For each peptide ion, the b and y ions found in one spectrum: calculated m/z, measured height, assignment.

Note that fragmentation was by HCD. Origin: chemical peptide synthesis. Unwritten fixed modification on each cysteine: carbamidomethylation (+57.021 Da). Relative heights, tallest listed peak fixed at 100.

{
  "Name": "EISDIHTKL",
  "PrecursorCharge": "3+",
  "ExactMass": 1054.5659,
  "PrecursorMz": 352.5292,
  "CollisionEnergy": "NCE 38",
  "masses": [132.102, 243.134, 249.655, 260.197, 306.197, 348.172, 361.245, 363.711, 498.303, 611.388, 726.414],
  "heights": [85, 5, 58, 65, 23, 27, 60, 7, 100, 15, 8],
  "ion": ["y_1", "b_2", "y_4(2+)", "y_2", "y_5(2+)", "b_6(2+)", "y_3", "y_6(2+)", "y_4", "y_5", "y_6"]
}

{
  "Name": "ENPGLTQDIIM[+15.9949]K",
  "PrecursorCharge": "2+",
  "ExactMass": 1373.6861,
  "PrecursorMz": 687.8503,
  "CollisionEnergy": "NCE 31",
  "masses": [147.113, 244.093, 294.148, 341.146, 382.205, 398.167, 407.232, 511.251, 520.316, 566.308, 612.299, 623.329, 635.343, 740.357, 763.402, 864.450, 968.468, 977.534, 1034.555, 1131.608],
  "heights": [10, 15, 19, 1, 1, 5, 11, 3, 7, 100, 10, 1, 9, 5, 11, 31, 1, 8, 13, 19],
  "ion": ["y_1", "b_2", "y_2", "b_3", "y_6(2+)", "b_4", "y_3", "b_5", "y_4", "y_10(2+)", "b_6", "y_11(2+)", "y_5", "b_7", "y_6", "y_7", "b_9", "y_8", "y_9", "y_10"]
}

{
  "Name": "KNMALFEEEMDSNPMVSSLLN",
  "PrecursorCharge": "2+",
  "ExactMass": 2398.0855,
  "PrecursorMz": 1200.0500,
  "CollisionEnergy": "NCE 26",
  "masses": [133.061, 243.145, 246.145, 445.223, 533.293, 558.307, 705.375, 818.853, 834.418, 860.455, 884.373, 933.907, 963.460, 977.423, 1020.939, 1077.481, 1092.503, 1539.645],
  "heights": [17, 22, 57, 28, 49, 41, 47, 35, 42, 89, 60, 100, 38, 26, 24, 44, 37, 33],
  "ion": ["y_1", "b_2", "y_2", "b_4", "y_5", "b_5", "b_6", "b_14(2+)", "b_7", "y_8", "b_15(2+)", "b_16(2+)", "b_8", "b_17(2+)", "b_18(2+)", "b_19(2+)", "b_9", "b_13"]
}

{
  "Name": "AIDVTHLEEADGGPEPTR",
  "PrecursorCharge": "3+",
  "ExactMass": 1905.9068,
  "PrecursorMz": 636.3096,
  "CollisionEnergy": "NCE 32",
  "masses": [175.119, 185.128, 300.155, 300.161, 328.672, 373.219, 599.315, 637.330, 656.336, 704.329, 713.358, 754.852, 804.387, 828.385, 861.900, 899.422, 1008.500, 1028.464, 1157.507, 1270.591, 1308.607],
  "heights": [20, 50, 100, 100, 8, 85, 78, 79, 27, 27, 64, 19, 10, 28, 80, 29, 13, 30, 28, 12, 13],
  "ion": ["y_1", "b_2", "b_3", "y_5(2+)", "y_6(2+)", "y_3", "y_5", "b_6", "y_6", "y_13(2+)", "y_7", "y_14(2+)", "y_15(2+)", "y_8", "y_16(2+)", "y_9", "b_9", "y_10", "y_11", "y_12", "b_13"]
}

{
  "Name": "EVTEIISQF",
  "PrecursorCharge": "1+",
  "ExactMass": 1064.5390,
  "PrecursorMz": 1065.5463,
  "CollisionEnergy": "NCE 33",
  "masses": [229.118, 294.145, 330.166, 381.177, 459.209, 494.261, 572.293, 607.345, 685.377, 736.388, 772.409],
  "heights": [16, 22, 23, 8, 100, 3, 50, 1, 9, 2, 3],
  "ion": ["b_2", "y_2", "b_3", "y_3", "b_4", "y_4", "b_5", "y_5", "b_6", "y_6", "b_7"]
}

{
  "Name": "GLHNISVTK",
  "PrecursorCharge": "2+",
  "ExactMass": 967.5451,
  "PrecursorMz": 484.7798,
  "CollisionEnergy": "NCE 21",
  "masses": [147.113, 171.113, 248.160, 308.172, 399.727, 422.215, 434.261, 535.299, 547.345, 661.388, 721.399, 798.447, 822.447],
  "heights": [12, 5, 12, 19, 100, 8, 7, 5, 3, 23, 5, 8, 6],
  "ion": ["y_1", "b_2", "y_2", "b_3", "y_7(2+)", "b_4", "y_4", "b_5", "y_5", "y_6", "b_7", "y_7", "b_8"]
}

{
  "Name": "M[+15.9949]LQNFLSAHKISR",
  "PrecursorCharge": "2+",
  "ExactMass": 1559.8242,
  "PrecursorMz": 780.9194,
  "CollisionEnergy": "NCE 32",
  "masses": [175.119, 261.127, 262.151, 375.235, 389.185, 503.228, 503.330, 640.389, 650.297, 650.860, 711.426, 763.381, 798.458, 911.542, 1058.611, 1172.653, 1300.712],
  "heights": [68, 37, 35, 31, 59, 43, 21, 24, 43, 23, 33, 64, 86, 100, 51, 94, 51],
  "ion": ["y_1", "b_2", "y_2", "y_3", "b_3", "b_4", "y_4", "y_5", "b_5", "y_11(2+)", "y_6", "b_6", "y_7", "y_8", "y_9", "y_10", "y_11"]
}

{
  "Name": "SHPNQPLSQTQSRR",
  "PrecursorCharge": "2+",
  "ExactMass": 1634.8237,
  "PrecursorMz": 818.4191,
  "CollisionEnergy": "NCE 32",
  "masses": [175.119, 225.098, 564.253, 706.374, 774.903, 775.417, 1072.586, 1461.719],
  "heights": [15, 30, 8, 100, 3, 3, 8, 4],
  "ion": ["y_1", "b_2", "b_5", "y_12(2+)", "y_13(2+)", "y_6", "y_9", "b_13"]
}

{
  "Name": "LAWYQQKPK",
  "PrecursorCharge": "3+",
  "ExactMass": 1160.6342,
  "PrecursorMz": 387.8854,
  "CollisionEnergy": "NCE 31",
  "masses": [147.113, 185.128, 244.166, 371.208, 372.261, 396.224, 459.745, 489.264, 500.319, 524.782, 628.378, 791.441],
  "heights": [58, 35, 64, 7, 22, 25, 9, 34, 25, 33, 47, 100],
  "ion": ["y_1", "b_2", "y_2", "b_3", "y_3", "y_6(2+)", "b_7(2+)", "y_7(2+)", "y_4", "y_8(2+)", "y_5", "y_6"]
}

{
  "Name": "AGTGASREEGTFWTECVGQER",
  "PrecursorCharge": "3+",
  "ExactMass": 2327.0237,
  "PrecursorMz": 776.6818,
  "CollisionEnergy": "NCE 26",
  "masses": [129.066, 175.119, 230.114, 287.135, 304.162, 374.674, 432.220, 439.195, 489.242, 489.719, 509.233, 582.759, 582.768, 588.310, 601.305, 675.807, 726.331, 730.348, 748.341, 790.852, 859.390, 870.868, 877.383, 916.412, 978.431, 985.937, 1017.460, 1021.455, 1049.966, 1100.490, 1164.510, 1164.528, 1311.579, 1350.607, 1451.655, 1580.698],
  "heights": [2, 13, 5, 3, 11, 7, 11, 5, 79, 6, 3, 14, 14, 38, 2, 20, 15, 3, 78, 3, 18, 3, 74, 8, 92, 8, 33, 3, 11, 3, 100, 100, 3, 18, 4, 3],
  "ion": ["b_2", "y_1", "b_3", "b_4", "y_2", "y_6(2+)", "y_3", "y_7(2+)", "y_4", "y_8(2+)", "b_11(2+)", "y_9(2+)", "b_12(2+)", "y_5", "b_7", "b_13(2+)", "b_14(2+)", "b_8", "y_6", "b_15(2+)", "b_9", "b_16(2+)", "y_7", "b_10", "y_8", "y_16(2+)", "b_11", "y_17(2+)", "y_18(2+)", "y_19(2+)", "y_9", "b_12", "y_10", "b_13", "b_14", "b_15"]
}

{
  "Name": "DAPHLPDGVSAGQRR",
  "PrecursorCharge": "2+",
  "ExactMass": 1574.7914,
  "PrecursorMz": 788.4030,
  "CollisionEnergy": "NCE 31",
  "masses": [175.119, 284.124, 415.733, 421.183, 521.773, 534.267, 631.320, 646.845, 674.369, 695.371, 701.347, 730.889, 746.347, 830.459, 902.437, 1042.539, 1117.527, 1155.623, 1292.682, 1401.687],
  "heights": [17, 1, 3, 19, 3, 19, 5, 6, 4, 25, 1, 100, 16, 35, 1, 15, 1, 2, 1, 5],
  "ion": ["y_1", "b_3", "y_8(2+)", "b_4", "y_10(2+)", "b_5", "b_6", "y_12(2+)", "y_6", "y_13(2+)", "b_14(2+)", "y_14(2+)", "b_7", "y_8", "b_9", "y_10", "b_12", "y_11", "y_12", "b_14"]
}

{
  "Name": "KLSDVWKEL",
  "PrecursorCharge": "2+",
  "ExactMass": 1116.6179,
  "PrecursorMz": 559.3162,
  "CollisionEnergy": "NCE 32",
  "masses": [132.102, 242.186, 261.145, 329.218, 389.239, 444.245, 493.769, 543.314, 575.319, 674.387, 729.393, 789.414, 857.488, 876.446, 986.531, 989.530],
  "heights": [29, 31, 15, 11, 70, 38, 73, 62, 33, 16, 100, 9, 56, 78, 8, 44],
  "ion": ["y_1", "b_2", "y_2", "b_3", "y_3", "b_4", "b_8(2+)", "b_5", "y_4", "y_5", "b_6", "y_6", "b_7", "y_7", "b_8", "y_8"]
}

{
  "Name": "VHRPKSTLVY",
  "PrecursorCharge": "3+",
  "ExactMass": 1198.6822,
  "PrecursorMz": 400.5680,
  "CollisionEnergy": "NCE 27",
  "masses": [182.081, 237.135, 281.150, 393.236, 403.735, 404.234, 460.277, 509.811, 550.814, 582.313, 618.383, 710.408, 807.461, 919.547],
  "heights": [100, 17, 7, 16, 8, 9, 93, 43, 5, 12, 4, 6, 24, 5],
  "ion": ["y_1", "b_2", "y_2", "b_3", "b_7(2+)", "y_7(2+)", "b_8(2+)", "b_9(2+)", "y_9(2+)", "y_5", "b_5", "y_6", "y_7", "b_8"]
}

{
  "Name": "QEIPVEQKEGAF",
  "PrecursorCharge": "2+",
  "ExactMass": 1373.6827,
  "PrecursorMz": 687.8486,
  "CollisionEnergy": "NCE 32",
  "masses": [166.086, 237.123, 258.108, 371.193, 423.187, 454.230, 468.245, 502.756, 551.282, 559.298, 567.314, 605.309, 679.341, 808.384, 907.452, 952.510, 1004.505, 1117.589],
  "heights": [12, 3, 100, 39, 1, 17, 1, 36, 24, 5, 2, 1, 21, 23, 10, 3, 76, 8],
  "ion": ["y_1", "y_2", "b_2", "b_3", "y_4", "y_8(2+)", "b_4", "y_9(2+)", "y_5", "y_10(2+)", "b_5", "b_11(2+)", "y_6", "y_7", "y_8", "b_8", "y_9", "y_10"]
}